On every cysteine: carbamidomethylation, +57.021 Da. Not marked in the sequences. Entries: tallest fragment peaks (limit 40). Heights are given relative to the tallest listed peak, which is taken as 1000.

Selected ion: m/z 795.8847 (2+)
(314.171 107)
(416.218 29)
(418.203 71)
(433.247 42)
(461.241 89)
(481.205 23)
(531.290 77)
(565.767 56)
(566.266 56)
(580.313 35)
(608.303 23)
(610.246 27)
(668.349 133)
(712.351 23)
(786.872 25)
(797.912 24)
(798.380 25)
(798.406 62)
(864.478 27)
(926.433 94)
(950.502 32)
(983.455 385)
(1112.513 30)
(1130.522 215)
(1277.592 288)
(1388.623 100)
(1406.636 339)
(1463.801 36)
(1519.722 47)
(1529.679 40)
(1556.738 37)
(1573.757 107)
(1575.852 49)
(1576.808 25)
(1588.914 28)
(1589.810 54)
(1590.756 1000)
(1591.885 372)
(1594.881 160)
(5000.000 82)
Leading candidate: AIEFFGEEHLNER
Conf.: possible, 50%
Could also be: AIEFFGEEHINER, possible, 50%
The sequence fits with Ile and with Leu.
Observed mass: 1589.755 Da
Assigned peaks under the best match:
mz,ion
314.171,b3
418.203,y3
433.247,a4
461.241,b4
481.205,internal EFFG
531.290,y4
565.767,y9++
566.266,y9++ iso1
580.313,a5
608.303,b5
668.349,y5
786.872,prec-H2O++
926.433,y7
983.455,y8
1112.513,y9-H2O
1130.522,y9
1277.592,y10
1388.623,y11-H2O
1406.636,y11
1519.722,y12
1590.756,prec

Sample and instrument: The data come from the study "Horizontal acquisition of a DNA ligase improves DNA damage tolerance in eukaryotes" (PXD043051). The sample was taken from Adineta vaga. The sample: material: whole animal soluble protein extract. The protease used was trypsin. The instrument used was timsTOF Pro.